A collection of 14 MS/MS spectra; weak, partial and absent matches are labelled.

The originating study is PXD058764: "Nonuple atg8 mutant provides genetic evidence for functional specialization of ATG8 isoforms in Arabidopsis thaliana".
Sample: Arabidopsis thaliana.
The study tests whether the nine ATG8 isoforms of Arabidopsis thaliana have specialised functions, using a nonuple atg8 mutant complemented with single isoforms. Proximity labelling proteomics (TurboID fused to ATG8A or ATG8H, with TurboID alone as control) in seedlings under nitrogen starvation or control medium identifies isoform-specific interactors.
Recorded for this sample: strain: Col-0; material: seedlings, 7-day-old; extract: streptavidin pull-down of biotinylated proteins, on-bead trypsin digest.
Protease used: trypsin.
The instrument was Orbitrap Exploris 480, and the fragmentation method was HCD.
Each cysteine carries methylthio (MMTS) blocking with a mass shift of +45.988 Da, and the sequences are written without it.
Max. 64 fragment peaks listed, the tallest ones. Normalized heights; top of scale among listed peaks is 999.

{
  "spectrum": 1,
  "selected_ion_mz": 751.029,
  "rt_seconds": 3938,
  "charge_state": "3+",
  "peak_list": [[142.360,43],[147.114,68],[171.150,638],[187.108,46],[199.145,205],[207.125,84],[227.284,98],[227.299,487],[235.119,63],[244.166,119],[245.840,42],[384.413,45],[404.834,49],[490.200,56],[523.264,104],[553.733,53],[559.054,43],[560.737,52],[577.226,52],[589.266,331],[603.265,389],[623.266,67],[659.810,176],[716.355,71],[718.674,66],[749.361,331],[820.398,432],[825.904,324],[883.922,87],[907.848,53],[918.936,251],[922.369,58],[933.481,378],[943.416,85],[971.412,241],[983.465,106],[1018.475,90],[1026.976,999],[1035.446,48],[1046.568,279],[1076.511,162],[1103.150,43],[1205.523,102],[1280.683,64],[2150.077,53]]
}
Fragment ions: {"1026.976": "y18 2+", "171.150": "a2", "820.398": "y7", "603.265": "b11 2+", "933.481": "y8", "749.361": "y6", "1046.568": "y9", "918.936": "y16 2+", "971.412": "b9", "199.145": "b2", "659.810": "b12 2+", "1076.511": "y19 2+", "983.465": "y17 2+", "523.264": "y4", "1205.523": "b11", "943.416": "a9", "207.125": "internal PH-CO", "716.355": "b13 2+", "623.266": "b6", "1280.683": "y11", "235.119": "internal PH", "187.108": "internal VS"}
Top candidate: VVSEADGYQPHLIAPEQGYR plus a sodium ion in place of a proton (+21.982 Da), site not determined
Reliability: 90%
Protein: Phragmoplastin DRP1C (DRP1C, Q8LF21) | Precursor neutral mass: 2250.065 Da

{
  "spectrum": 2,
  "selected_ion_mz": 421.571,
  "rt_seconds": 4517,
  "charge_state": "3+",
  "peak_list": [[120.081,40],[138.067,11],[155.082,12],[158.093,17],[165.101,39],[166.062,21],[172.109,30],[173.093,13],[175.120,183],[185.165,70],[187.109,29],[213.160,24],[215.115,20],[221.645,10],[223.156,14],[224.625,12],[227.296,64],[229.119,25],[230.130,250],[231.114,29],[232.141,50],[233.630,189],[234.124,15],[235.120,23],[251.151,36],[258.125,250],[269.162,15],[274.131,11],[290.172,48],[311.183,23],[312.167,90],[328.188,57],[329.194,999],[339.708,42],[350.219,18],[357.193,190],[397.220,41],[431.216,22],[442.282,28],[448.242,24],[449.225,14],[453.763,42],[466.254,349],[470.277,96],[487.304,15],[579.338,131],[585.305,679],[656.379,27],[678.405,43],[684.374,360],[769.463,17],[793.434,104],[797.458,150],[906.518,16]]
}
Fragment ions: no ion series assigned
Top candidate: unassigned
Precursor neutral mass: 1261.691 Da

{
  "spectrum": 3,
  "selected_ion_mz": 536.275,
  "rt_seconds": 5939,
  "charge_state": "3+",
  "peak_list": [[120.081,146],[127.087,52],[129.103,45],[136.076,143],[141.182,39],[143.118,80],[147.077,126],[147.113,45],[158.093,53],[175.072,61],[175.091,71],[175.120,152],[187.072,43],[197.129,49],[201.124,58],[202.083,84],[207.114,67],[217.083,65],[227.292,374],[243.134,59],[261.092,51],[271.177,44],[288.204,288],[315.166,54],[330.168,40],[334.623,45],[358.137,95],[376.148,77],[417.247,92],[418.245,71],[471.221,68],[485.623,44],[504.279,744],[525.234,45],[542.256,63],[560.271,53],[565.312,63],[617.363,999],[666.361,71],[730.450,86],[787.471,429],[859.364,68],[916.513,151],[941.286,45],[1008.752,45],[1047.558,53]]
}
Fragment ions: {"617.363": "y5", "504.279": "y4", "787.471": "y7", "288.204": "y2", "175.120": "y1", "916.513": "y8", "147.077": "a2", "358.137": "b4-H2O", "417.247": "y3", "730.450": "y6", "202.083": "internal SN", "376.148": "b4", "471.221": "b5-H2O", "859.364": "b9-H2O", "217.083": "internal SE", "542.256": "b6-H2O", "175.072": "b2", "243.134": "internal EL", "201.124": "internal SI", "315.166": "internal NSI", "1047.558": "y9", "560.271": "b6", "158.093": "y1-NH3", "261.092": "internal ME", "271.177": "y2-NH3", "187.072": "internal EG", "330.168": "internal LSE"}
Top candidate: SSNSIAMEGILSELR
Reliability: 99%
Explained intensity: 73% | Precursor neutral mass: 1605.803 Da | Termini: one end was not made by the enzyme

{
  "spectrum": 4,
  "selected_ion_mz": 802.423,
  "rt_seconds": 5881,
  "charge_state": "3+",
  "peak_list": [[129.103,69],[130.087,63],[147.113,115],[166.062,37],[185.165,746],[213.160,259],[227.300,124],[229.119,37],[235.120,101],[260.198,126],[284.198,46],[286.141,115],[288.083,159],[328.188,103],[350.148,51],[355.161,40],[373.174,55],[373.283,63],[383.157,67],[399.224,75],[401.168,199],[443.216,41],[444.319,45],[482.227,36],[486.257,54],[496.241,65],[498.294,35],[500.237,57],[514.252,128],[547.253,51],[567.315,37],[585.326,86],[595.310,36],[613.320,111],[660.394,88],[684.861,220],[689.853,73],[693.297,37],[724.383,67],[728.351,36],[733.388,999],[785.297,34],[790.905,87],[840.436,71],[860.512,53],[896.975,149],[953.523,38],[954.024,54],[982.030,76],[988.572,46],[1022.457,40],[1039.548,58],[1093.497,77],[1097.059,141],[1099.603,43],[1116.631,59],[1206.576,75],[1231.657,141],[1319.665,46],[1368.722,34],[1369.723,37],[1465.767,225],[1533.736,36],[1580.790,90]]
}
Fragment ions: {"733.388": "y13 2+", "185.165": "a2", "213.160": "b2", "1465.767": "y13", "684.861": "y12 2+", "401.168": "internal LDN[+0.9840]G", "288.083": "internal DN[+0.9840]G", "896.975": "y16 2+", "1097.059": "y20 2+", "1231.657": "y11", "260.198": "y2", "147.113": "y1", "286.141": "internal N[+0.9840]GL", "613.320": "b6", "328.188": "b3", "235.120": "internal PH", "1580.790": "y14", "660.394": "y6", "790.905": "y14 2+", "585.326": "a6", "982.030": "y18 2+", "399.224": "internal N[+0.9840]GLL", "840.436": "y15 2+", "129.103": "y1-H2O", "724.383": "y13-H2O 2+", "130.087": "y1-NH3", "373.283": "y3", "1116.631": "y10", "1039.548": "y19 2+", "500.237": "b5", "954.024": "y17 2+ M+1", "860.512": "y8", "350.148": "internal DPH", "284.198": "internal GLL", "988.572": "y9", "444.319": "y4", "1099.603": "y10-NH3", "443.216": "b4", "953.523": "y17 2+", "229.119": "internal LD", "693.297": "internal PHDQQS", "1369.723": "y12 M+1", "595.310": "b6-H2O", "482.227": "b5-H2O", "1368.722": "y12"}
Top candidate: VLDN[+0.9840]GLLVDPHDQQSISEALLK
Reliability: 99%
Explained intensity: 83% | Protein: Sucrose-phosphate synthase 1 (SPS1, Q94BT0) | Precursor neutral mass: 2404.247 Da

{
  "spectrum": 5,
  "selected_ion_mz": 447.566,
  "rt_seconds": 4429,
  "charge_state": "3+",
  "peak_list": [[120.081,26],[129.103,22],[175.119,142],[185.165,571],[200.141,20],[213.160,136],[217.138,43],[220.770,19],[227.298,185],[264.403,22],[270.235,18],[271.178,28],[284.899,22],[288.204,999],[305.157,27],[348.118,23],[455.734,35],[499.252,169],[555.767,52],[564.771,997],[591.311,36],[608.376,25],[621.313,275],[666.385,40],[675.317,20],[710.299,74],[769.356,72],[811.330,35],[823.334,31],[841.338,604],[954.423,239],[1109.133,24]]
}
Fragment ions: {"288.204": "y2", "564.771": "y10 2+", "185.165": "a2", "621.313": "y11 2+", "499.252": "y9 2+", "175.119": "y1", "213.160": "b2", "555.767": "y10-H2O 2+", "455.734": "y8 2+", "271.178": "y2-NH3"}
Top candidate: VIMSSPLSTDLR plus a sodium ion in place of a proton (+21.982 Da), site not determined
Reliability: 90%
Protein: Large ribosomal subunit protein uL24z (RPL26A, P51414) | Precursor neutral mass: 1339.676 Da

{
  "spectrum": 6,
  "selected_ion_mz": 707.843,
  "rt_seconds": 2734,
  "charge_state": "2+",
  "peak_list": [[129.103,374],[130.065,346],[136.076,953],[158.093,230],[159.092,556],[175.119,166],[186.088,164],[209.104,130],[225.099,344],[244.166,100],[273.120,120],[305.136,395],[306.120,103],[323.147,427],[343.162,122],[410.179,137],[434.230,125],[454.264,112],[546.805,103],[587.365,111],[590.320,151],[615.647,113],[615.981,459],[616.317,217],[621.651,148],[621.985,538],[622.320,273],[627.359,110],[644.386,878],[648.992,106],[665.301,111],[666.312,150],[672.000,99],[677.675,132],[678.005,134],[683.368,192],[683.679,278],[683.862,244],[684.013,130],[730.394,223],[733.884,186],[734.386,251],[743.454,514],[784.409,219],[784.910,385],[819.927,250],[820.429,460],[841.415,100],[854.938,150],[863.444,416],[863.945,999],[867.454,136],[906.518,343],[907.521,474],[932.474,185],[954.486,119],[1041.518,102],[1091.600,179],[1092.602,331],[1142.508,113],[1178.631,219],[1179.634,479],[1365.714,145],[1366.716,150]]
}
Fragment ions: {"136.076": "immonium Y", "129.103": "y1-H2O", "730.394": "y7", "867.454": "y8", "434.230": "y8 2+", "954.486": "y9", "454.264": "y5-NH3", "1041.518": "y10", "244.166": "y2"}
Top candidate: [-18.0106]-EVYSSHMQLGGPK
Reliability: 30%
Precursor neutral mass: 1413.671 Da

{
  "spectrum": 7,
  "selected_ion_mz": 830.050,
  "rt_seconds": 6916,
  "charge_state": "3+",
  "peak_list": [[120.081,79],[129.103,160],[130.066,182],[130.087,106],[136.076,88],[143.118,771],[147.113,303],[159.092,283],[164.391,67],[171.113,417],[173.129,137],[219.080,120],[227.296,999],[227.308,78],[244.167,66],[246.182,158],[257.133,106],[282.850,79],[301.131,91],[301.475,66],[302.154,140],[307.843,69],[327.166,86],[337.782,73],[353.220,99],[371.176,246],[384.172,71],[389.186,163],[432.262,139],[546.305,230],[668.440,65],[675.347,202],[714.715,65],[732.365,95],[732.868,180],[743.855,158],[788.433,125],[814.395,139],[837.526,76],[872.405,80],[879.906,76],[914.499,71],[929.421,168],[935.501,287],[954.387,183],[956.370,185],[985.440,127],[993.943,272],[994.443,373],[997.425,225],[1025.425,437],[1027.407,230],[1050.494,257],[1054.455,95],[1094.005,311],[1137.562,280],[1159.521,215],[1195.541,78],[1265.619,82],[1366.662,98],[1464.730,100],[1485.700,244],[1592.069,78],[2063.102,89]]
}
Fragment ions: {"143.118": "a2", "1025.425": "b10", "171.113": "b2", "994.443": "y17 2+ M+1", "1094.005": "y19 2+", "147.113": "y1", "935.501": "y7", "159.092": "immonium W", "1137.562": "y9", "993.943": "y17 2+", "371.176": "b4-H2O", "546.305": "y4", "997.425": "a10", "1159.521": "y20 2+", "675.347": "y5", "954.387": "b9", "929.421": "y16 2+", "389.186": "b4", "129.103": "y1-H2O", "246.182": "y2", "302.154": "b3", "432.262": "y3", "788.433": "y6", "219.080": "internal MS", "130.087": "y1-NH3", "1366.662": "y11", "732.365": "y12 2+", "301.131": "internal NW", "327.166": "internal PTQ", "1265.619": "y10", "120.081": "immonium F"}
Top candidate: GLMSIEDDAAPTQSDFIENWVK with a sodium ion in place of a proton (+21.982 Da); the site is not settled
Reliability: 90%
Precursor neutral mass: 2487.128 Da

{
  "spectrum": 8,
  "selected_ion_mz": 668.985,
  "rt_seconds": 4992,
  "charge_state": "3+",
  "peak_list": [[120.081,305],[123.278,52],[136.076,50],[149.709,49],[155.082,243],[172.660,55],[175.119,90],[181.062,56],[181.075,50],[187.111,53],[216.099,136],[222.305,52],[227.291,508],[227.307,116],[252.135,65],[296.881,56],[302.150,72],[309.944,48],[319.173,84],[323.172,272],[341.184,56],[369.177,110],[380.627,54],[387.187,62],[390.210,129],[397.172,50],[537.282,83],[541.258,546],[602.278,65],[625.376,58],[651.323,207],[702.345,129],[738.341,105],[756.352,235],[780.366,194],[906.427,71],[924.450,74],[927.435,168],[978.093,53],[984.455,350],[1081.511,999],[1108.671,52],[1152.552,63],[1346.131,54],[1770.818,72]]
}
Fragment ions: {"1081.511": "y10", "541.258": "y10 2+", "984.455": "y9", "120.081": "immonium F", "323.172": "internal PGPA", "155.082": "internal PG", "756.352": "b8", "651.323": "y6", "780.366": "y7", "927.435": "y8", "216.099": "b2", "390.210": "y4", "702.345": "y14 2+", "738.341": "b8-H2O", "175.119": "y1", "319.173": "y3", "537.282": "y5", "924.450": "b10", "302.150": "y3-NH3", "906.427": "b10-H2O", "602.278": "b6", "252.135": "internal PGP", "1152.552": "y11", "387.187": "internal N[+0.9840]GLT"}
Top candidate: SQN[+0.9840]GLTPGPAPGFENFAGSR
Reliability: 95%
Explained intensity: 74% | Precursor neutral mass: 2003.933 Da

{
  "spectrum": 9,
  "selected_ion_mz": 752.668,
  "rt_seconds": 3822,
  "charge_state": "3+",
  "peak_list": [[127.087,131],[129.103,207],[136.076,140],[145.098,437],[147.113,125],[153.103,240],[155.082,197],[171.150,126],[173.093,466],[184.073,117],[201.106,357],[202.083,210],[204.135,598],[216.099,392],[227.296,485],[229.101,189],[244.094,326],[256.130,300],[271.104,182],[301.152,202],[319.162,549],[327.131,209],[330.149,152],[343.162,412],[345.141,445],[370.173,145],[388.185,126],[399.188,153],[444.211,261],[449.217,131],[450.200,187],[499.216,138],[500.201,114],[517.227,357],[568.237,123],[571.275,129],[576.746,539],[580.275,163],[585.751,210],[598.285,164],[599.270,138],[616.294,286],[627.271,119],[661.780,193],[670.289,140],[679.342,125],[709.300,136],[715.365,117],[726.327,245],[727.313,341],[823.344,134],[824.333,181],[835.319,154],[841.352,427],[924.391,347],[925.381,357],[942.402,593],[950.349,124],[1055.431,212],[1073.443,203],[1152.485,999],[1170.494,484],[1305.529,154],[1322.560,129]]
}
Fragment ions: {"1152.485": "y11", "204.135": "y2", "576.746": "y11 2+", "173.093": "b2", "345.141": "internal TNE", "145.098": "a2", "343.162": "internal NEV", "216.099": "internal TN", "201.106": "internal PM-CO", "517.227": "b5", "924.391": "y9", "244.094": "internal NE", "256.130": "b3-H2O", "616.294": "b6", "444.211": "internal TNEV", "726.327": "y7", "1055.431": "y10", "202.083": "internal SN", "327.131": "internal TNE-H2O", "129.103": "y1-H2O", "301.152": "y3-NH3", "155.082": "b2-H2O", "661.780": "y13-H2O 2+", "229.101": "internal PM", "598.285": "b6-H2O", "330.149": "internal TPM", "370.173": "b4-H2O", "136.076": "immonium Y", "499.216": "b5-H2O", "599.270": "b6-NH3", "709.300": "y7-NH3", "823.344": "y8", "449.217": "y4", "1322.560": "y13-H2O", "388.185": "b4", "147.113": "y1", "568.237": "y11-NH3 2+", "627.271": "y12 2+", "184.073": "internal SN-H2O", "715.365": "b7", "500.201": "b5-NH3"}
Top candidate: ATTNEVVSNSTPMTN[-17.0265]GGYMNGK
Reliability: 65%
Also possible: ATTNEVVSNSTPMTNGGYMN[-17.0265]GK (confidence 10%)
The peaks do not settle the modification site.
Precursor neutral mass: 2254.982 Da

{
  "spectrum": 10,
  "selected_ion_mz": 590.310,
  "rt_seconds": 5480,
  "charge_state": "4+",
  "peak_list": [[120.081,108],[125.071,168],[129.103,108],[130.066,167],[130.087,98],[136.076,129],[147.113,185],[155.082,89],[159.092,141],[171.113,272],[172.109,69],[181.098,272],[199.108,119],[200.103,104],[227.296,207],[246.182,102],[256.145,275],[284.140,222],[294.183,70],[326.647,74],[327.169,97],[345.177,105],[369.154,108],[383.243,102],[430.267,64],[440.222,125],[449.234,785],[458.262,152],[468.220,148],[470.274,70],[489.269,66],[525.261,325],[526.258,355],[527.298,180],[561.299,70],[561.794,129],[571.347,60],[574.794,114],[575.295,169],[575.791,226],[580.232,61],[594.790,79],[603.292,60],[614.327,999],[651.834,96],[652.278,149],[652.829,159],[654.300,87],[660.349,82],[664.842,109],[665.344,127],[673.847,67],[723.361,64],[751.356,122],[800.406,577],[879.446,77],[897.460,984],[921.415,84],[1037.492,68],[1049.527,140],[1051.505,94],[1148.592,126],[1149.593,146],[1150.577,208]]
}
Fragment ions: {"614.327": "y6", "897.460": "y8", "449.234": "y8 2+", "800.406": "y7", "256.145": "internal PW-CO", "171.113": "b2", "181.098": "internal PT-H2O", "284.140": "internal PW", "1150.577": "b12", "147.113": "y1", "527.298": "y5", "458.262": "b5", "159.092": "immonium W", "199.108": "internal PT", "129.103": "y1-H2O", "369.154": "internal SGSH", "345.177": "b4", "200.103": "internal AQ", "246.182": "y2", "383.243": "y3", "130.087": "y1-NH3", "327.169": "b4-H2O", "1051.505": "b11", "879.446": "y8-H2O", "470.274": "y4", "172.109": "internal AQ-CO", "430.267": "a5", "571.347": "b6"}
Top candidate: IGSSLIAQAADVPTLPWSGSHVK with an aluminium ion in place of three protons (+23.958 Da) (unlocalised)
Reliability: 90%
Precursor neutral mass: 2357.211 Da

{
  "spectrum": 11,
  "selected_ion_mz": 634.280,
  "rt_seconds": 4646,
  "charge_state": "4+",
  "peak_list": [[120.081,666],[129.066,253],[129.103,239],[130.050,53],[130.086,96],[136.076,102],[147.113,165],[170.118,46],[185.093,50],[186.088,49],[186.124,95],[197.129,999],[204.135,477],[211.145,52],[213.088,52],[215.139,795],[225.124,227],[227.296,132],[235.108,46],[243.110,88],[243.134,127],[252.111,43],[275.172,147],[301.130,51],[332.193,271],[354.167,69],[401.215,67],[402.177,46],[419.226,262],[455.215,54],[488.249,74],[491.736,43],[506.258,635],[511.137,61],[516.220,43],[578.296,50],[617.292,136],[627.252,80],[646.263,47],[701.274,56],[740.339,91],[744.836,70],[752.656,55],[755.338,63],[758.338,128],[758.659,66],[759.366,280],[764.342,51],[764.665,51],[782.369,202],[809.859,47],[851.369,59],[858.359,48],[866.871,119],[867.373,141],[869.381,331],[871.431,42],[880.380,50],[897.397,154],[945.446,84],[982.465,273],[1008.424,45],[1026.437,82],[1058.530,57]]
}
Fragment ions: {"215.139": "a2", "120.081": "immonium F", "506.258": "y6", "204.135": "y2", "869.381": "b7-H2O", "982.465": "b8-H2O", "332.193": "y4", "419.226": "y5", "129.066": "internal GA", "129.103": "y1-H2O", "225.124": "b2-H2O", "782.369": "y8", "147.113": "y1", "897.397": "y9", "275.172": "y3", "617.292": "y7-H2O", "243.134": "b2", "136.076": "immonium Y", "130.086": "y1-NH3", "186.124": "y2-H2O", "243.110": "internal GGQ", "488.249": "y6-H2O", "354.167": "b3-H2O", "401.215": "y5-H2O", "755.338": "b6-H2O", "455.215": "b4-H2O", "764.665": "y21 3+", "301.130": "internal YH", "186.088": "internal GQ", "402.177": "internal TYH", "491.736": "b8-H2O 2+", "516.220": "internal TYHN", "252.111": "internal HN"}
Top candidate: EIETYHNLLEGGQEDFESSGAGK + an aluminium ion in place of three protons (+23.958 Da) (site open)
Reliability: 40%
Precursor neutral mass: 2533.091 Da

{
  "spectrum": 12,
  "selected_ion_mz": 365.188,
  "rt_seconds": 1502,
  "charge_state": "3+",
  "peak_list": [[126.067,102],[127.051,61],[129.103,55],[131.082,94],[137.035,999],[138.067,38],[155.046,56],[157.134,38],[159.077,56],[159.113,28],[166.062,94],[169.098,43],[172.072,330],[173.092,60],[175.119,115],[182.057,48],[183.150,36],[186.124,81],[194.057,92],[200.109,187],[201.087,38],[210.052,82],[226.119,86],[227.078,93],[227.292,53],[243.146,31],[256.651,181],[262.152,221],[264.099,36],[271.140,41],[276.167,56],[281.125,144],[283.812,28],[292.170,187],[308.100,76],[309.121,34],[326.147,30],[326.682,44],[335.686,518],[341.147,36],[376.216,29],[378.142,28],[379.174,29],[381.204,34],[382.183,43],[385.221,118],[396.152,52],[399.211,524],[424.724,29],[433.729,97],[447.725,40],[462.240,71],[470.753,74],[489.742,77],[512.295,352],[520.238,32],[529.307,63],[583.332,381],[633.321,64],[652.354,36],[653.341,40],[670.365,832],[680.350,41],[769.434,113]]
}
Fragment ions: {"670.365": "y6", "399.211": "y3", "335.686": "y6 2+", "583.332": "y5", "512.295": "y4", "172.072": "internal GN", "262.152": "y2", "292.170": "y5 2+", "200.109": "y3 2+", "256.651": "y4 2+", "385.221": "y7 2+", "175.119": "y1", "769.434": "y7", "126.067": "a1", "433.729": "y8-NH3 2+", "131.082": "internal SA-CO", "308.100": "b3-NH3", "470.753": "y9 2+", "462.240": "y9-NH3 2+", "159.077": "internal SA", "326.682": "y6-H2O 2+", "382.183": "y3-NH3", "271.140": "internal GNV", "653.341": "y6-NH3", "652.354": "y6-H2O", "381.204": "y3-H2O", "376.216": "y7-H2O 2+"}
Top candidate: H[+15.9949]GNVSALHSR
Reliability: 90%
Explained intensity: 63% | Precursor neutral mass: 1092.542 Da

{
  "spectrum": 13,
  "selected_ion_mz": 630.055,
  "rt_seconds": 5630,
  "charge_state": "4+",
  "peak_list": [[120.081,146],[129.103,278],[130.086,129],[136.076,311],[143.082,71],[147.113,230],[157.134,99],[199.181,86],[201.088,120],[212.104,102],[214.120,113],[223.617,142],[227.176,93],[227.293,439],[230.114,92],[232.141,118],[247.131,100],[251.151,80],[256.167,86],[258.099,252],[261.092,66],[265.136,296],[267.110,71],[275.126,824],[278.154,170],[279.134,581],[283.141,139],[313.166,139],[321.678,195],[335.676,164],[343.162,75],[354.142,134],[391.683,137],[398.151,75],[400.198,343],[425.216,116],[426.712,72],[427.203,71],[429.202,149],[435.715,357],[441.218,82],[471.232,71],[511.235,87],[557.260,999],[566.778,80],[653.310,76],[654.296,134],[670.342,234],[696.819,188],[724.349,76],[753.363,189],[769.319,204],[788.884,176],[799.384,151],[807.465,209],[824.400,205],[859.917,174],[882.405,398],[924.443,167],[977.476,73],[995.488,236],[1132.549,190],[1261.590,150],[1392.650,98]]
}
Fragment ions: {"557.260": "b5", "275.126": "b2", "279.134": "b5 2+", "882.405": "y8", "435.715": "b8 2+", "400.198": "b7 2+", "136.076": "immonium Y", "129.103": "y1-H2O", "995.488": "y9", "670.342": "b6", "147.113": "y1", "824.400": "y15 2+", "769.319": "y7", "1132.549": "y10", "753.363": "y13 2+", "696.819": "y12 2+", "788.884": "y14 2+", "859.917": "y16 2+", "278.154": "y2", "924.443": "y17 2+", "335.676": "b6 2+", "799.384": "b7", "1261.590": "y11", "429.202": "b4", "283.141": "internal PGQ", "391.683": "b7-NH3 2+", "654.296": "y6", "130.086": "y1-NH3", "201.088": "internal EA", "214.120": "internal AAA", "247.131": "a2", "227.176": "internal IL", "511.235": "internal IMEH", "256.167": "internal AAI", "199.181": "internal IL-CO", "441.218": "y3", "566.778": "y10 2+", "251.151": "internal HI", "343.162": "internal EAAA", "398.151": "internal MEH", "977.476": "y9-H2O", "426.712": "b8-H2O 2+", "267.110": "internal EH", "471.232": "b9 2+", "427.203": "b8-NH3 2+", "143.082": "internal AA", "261.092": "internal ME"}
Top candidate: HHPGQIEAAAIMEHILDGS[-18.0106]SYMK
Reliability: 45%
Also possible: HHPGQIEAAAIMEHILDGSS[-18.0106]YMK (confidence 45%)
The peaks do not settle the modification site.
Precursor neutral mass: 2516.191 Da

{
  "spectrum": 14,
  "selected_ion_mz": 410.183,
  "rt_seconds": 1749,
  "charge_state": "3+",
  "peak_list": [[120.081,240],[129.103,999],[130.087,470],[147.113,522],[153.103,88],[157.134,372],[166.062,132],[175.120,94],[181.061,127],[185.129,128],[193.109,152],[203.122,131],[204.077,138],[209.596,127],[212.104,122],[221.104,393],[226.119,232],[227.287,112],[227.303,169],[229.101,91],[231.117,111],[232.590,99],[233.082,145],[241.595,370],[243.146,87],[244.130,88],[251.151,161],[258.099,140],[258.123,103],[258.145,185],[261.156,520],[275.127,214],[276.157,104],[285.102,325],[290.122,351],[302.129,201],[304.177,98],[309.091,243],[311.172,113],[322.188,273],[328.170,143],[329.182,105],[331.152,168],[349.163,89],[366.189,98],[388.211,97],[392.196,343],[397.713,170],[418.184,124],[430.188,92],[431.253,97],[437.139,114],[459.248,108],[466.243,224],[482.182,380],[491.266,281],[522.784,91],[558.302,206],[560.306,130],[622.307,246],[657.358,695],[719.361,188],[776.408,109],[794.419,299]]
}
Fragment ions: {"129.103": "y1-H2O", "147.113": "y1", "261.156": "y2", "130.087": "y1-NH3", "221.104": "b2-CH4SO", "392.196": "y3", "285.102": "b2", "491.266": "y4", "622.307": "y5", "719.361": "y6", "328.170": "internal PMV", "349.163": "b3-CH4SO", "244.130": "y2-NH3", "243.146": "y2-H2O"}
Top candidate: HM[+15.9949]QN[-17.0265]PMVMNK
Reliability: 20%
Also possible: HM[+15.9949]Q[-17.0265]NPMVMNK (confidence 10%); H[+15.9949]MQN[-17.0265]PMVMNK (confidence 5%)
The peaks do not settle the modification site.
Precursor neutral mass: 1227.527 Da